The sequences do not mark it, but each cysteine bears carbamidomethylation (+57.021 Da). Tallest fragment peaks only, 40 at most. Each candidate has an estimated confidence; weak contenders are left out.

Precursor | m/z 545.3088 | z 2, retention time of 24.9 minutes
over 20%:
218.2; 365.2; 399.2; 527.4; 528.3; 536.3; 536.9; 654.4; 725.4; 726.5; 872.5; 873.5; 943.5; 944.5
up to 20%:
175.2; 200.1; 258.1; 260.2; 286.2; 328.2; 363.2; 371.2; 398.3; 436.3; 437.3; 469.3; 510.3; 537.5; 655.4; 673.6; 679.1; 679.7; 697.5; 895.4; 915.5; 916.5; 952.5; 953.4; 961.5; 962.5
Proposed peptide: RLQAGQAFAK
Chance of being right: 99%
Modifications: none
Elemental formula: C48H80N16O13
Theoretical neutral mass: 1088.6091 Da
Cleavages seen: 6 of 9
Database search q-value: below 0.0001
Protein match: EF-hand domain-containing protein (AB1Y20_013672, A0AB34IHZ3)
Residues: 538-547
Observed mass: 1088.603 Da
Residues whose order the peaks leave open: R1-Q3, G5-Q6
Fragment matches: 200.1 [y(2)-H2O]; 218.2 [y(2)]; 365.2 [y(3)]; 398.3 [b(3)]; 436.3 [y(4)]; 469.3 [b(4)]; 536.3 [precursor-H2O 2+]; 654.4 [b(6)]; 655.4 [b(6) isotope]; 697.5 [a(7)]; 725.4 [b(7)]; 726.5 [b(7) isotope]; 872.5 [b(8)]; 873.5 [b(8) isotope]; 915.5 [a(9) or y(9)-H2O]; 943.5 [b(9)]; 944.5 [b(9) isotope]

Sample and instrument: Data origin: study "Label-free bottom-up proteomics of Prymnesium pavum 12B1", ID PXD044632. This one is from Prymnesium parvum. Experimental condition: strain: 12B1; material: lyophilized cell pellet; extract: tryptic peptides (urea/SDS lysate). Protease used: trypsin. Acquisition: CID on Orbitrap Fusion. Fragments were measured at unit resolution, so match them within 0.5 m/z.